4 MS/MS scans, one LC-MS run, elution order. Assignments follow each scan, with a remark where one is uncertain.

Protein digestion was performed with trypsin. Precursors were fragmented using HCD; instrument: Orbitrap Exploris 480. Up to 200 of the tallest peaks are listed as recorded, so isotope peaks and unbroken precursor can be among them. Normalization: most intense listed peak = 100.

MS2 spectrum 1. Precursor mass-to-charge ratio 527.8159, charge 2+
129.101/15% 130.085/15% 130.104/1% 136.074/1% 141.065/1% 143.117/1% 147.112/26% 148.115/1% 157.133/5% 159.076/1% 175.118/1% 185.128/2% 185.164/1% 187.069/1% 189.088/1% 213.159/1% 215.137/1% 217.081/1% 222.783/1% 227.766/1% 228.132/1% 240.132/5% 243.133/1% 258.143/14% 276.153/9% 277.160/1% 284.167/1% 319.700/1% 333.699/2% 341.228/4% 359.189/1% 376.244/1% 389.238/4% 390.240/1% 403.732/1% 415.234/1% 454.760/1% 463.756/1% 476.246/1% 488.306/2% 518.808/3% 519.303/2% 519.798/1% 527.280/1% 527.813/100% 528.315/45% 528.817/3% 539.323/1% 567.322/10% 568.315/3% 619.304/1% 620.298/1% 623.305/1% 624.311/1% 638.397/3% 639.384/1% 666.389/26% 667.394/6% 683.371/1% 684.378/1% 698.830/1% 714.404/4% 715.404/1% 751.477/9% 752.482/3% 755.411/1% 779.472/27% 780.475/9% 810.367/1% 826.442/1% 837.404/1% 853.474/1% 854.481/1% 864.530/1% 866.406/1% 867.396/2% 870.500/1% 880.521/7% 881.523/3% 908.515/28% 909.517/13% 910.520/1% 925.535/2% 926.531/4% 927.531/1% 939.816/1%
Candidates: unassigned

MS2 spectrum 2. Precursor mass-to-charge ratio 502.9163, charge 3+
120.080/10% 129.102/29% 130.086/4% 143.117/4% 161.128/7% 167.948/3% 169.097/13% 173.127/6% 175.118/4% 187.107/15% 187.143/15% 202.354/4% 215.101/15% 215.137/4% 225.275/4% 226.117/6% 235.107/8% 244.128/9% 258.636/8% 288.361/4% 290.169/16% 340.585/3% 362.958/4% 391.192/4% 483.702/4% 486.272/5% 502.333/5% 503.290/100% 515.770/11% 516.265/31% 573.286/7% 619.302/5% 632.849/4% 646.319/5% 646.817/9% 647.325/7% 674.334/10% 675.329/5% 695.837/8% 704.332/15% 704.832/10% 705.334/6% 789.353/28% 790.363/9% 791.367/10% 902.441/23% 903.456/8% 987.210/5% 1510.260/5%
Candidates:
* VDFDKIDSAPEE[+14.0157]K (medium)
Peak identities: 290.169 [y2], 516.265 [y4], 258.636 [y4++], 674.334 [y6], 789.353 [y7], 902.441 [y8], 515.770 [y9++], 573.286 [y10++], 646.817 [y11++], 704.332 [y12++], 215.101 [b2], 129.102 [y1-H2O], 130.086 [y1-NH3], 187.107 [a2], 169.097 [internal AP], 244.128 [internal DK], 391.192 [internal FDK], 120.080 [imm(F)], 647.325 [y11++ 13C], 704.832 [y12++ 13C], 705.334 [y12++ 13C2], 790.363 [y7 13C]

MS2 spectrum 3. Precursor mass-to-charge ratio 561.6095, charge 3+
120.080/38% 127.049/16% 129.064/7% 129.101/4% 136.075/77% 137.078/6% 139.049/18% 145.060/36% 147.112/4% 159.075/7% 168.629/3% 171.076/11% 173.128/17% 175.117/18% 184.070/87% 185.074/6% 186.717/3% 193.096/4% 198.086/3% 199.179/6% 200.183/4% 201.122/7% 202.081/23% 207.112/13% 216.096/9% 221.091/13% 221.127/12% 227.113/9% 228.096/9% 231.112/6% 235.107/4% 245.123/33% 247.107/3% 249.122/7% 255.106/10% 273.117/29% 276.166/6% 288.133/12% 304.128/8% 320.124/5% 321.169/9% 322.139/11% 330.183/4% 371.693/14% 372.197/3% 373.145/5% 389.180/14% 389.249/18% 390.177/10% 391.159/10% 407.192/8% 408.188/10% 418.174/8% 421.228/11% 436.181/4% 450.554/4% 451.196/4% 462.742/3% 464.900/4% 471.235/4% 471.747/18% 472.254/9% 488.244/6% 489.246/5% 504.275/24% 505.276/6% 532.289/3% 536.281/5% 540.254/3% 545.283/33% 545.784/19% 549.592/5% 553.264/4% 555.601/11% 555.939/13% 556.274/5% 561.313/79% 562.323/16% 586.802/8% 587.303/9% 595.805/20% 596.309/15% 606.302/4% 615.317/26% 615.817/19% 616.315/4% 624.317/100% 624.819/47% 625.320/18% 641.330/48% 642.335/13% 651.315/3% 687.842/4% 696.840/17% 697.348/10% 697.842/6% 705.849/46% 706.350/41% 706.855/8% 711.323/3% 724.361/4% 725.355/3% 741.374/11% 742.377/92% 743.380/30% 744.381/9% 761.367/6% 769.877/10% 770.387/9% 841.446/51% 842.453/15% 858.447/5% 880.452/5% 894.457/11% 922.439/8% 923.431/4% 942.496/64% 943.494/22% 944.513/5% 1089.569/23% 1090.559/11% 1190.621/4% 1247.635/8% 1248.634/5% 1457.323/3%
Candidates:
* GSGAYGTFTVTHD[+14.0157]ISR (medium)
* GSGAYGTFTVTHDISR[+14.0157] (very low)
Peak identities (best match): 175.117 [y1], 504.275 [y4], 641.330 [y5], 321.169 [y5++], 742.377 [y6], 371.693 [y6++], 841.446 [y7], 421.228 [y7++], 942.496 [y8], 471.747 [y8++], 1089.569 [y9], 545.283 [y9++], 1190.621 [y10], 595.805 [y10++], 1247.635 [y11], 624.317 [y11++], 705.849 [y12++], 741.374 [y13++], 769.877 [y14++], 145.060 [b2], 202.081 [b3], 273.117 [b4], 436.181 [b5], 245.123 [y2-NH3], 724.361 [y6-H2O], 725.355 [y6-NH3], 462.742 [y8-H2O++], 536.281 [y9-H2O++], 586.802 [y10-H2O++], 615.317 [y11-H2O++], 696.840 [y12-H2O++], 761.367 [y14-NH3++], 127.049 [b2-H2O], 184.070 [b3-H2O], 255.106 [b4-H2O], 418.174 [b5-H2O], 408.188 [a5], 555.601 [parent-H2O+++], 129.064 [internal GA], 159.075 [internal GT], 173.128 [internal TV-CO], 193.096 [internal YG-CO], 198.086 [internal SGA-H2O], 201.122 [internal TV], 207.112 [internal AY-CO], 216.096 [internal SGA], 221.091 [internal YG], 221.127 [internal TF-CO], 231.112 [internal TF-H2O], 235.107 [internal AY], 249.122 [internal TF], 304.128 [internal YGT-H2O], 322.139 [internal YGT], 407.192 [internal GTFT], 120.080 [imm(F)], 136.075 [imm(Y)], 137.078 [imm(Y) 13C], 185.074 [b3-H2O 13C], 372.197 [y6++ 13C], 505.276 [y4 13C], 545.784 [y9++ 13C], 555.939 [parent-H2O+++ 13C], 556.274 [parent-H2O+++ 13C2], 587.303 [y10-H2O++ 13C], 596.309 [y10++ 13C], 615.817 [y11-H2O++ 13C], 616.315 [y11-H2O++ 13C2], 624.819 [y11++ 13C], 625.320 [y11++ 13C2], 642.335 [y5 13C], 706.350 [y12++ 13C], 706.855 [y12++ 13C2], 743.380 [y6 13C], 744.381 [y6 13C2], 842.453 [y7 13C], 943.494 [y8 13C], 1248.634 [y11 13C]

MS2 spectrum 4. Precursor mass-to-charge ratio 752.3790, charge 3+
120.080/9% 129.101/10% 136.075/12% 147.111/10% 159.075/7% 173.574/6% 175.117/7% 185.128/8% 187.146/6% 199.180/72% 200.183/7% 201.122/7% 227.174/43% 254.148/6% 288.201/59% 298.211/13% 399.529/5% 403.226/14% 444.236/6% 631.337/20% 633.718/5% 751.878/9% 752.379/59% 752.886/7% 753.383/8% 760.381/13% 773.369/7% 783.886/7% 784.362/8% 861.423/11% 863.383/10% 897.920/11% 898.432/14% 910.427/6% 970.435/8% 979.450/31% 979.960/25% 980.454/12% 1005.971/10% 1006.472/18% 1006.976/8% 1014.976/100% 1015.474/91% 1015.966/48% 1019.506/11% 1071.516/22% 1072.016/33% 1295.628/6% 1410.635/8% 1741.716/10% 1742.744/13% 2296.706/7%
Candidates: unassigned